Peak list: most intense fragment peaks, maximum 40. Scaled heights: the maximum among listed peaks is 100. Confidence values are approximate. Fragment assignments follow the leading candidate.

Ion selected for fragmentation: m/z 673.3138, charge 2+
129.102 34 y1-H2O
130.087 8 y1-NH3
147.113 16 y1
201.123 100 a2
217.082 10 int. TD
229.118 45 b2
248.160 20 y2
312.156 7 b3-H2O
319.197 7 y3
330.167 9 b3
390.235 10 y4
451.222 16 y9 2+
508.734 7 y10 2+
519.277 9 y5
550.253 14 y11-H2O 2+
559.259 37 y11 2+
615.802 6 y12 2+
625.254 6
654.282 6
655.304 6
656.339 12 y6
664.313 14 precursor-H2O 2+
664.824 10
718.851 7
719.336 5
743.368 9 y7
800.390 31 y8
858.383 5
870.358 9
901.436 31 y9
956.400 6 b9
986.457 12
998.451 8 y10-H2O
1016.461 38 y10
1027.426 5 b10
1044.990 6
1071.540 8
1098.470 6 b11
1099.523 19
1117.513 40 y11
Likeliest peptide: DLTDTGSHEAATK
How sure: 0.99
Monoisotopic mass: 1344.6157 Da; Bonds covered: 12 of 12; Protein match: Dehydrogenase/reductase SDR family member 7 (DHRS7, Q9Y394); Residues: 111-123

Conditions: Organism: Homo sapiens. How were the ions fragmented? By HCD.